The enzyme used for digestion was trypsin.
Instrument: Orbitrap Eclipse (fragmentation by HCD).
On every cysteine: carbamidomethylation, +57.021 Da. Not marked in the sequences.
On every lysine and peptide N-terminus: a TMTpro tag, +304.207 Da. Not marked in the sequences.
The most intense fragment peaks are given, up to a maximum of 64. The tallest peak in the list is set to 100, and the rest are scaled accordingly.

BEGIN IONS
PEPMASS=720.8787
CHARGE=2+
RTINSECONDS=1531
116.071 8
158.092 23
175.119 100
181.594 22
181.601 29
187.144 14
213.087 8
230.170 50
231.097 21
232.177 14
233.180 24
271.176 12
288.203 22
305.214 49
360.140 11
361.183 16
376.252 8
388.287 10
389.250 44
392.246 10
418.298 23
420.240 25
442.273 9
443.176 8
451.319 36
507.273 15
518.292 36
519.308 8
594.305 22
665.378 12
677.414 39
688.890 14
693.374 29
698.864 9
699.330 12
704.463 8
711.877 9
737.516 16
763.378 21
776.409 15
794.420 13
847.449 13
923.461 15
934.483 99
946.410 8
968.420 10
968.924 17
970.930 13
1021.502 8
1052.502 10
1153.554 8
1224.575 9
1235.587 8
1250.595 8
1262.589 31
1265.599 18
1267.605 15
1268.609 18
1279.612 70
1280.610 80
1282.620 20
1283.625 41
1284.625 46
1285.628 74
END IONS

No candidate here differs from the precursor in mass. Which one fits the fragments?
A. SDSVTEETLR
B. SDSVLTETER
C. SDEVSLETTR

Choose A, SDSVTEETLR. Compare the matched b and y ions: 14 for A, 7 for B and 4 for C.

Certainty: high, 99%
Labelled peaks: 158.092 -> y1-NH3; 175.119 -> y1; 271.176 -> y2-NH3; 288.203 -> y2; 305.214 -> intact tag; 360.140 -> internal-TEE; 389.250 -> y3; 392.246 -> b1; 507.273 -> b2; 518.292 -> y4; 594.305 -> b3; 665.378 -> a4; 693.374 -> b4; 711.877 -> precursor-H2O²⁺; 776.409 -> b5-H2O; 794.420 -> b5; 847.449 -> y7; 923.461 -> b6; 934.483 -> y8; 1052.502 -> b7; 1153.554 -> b8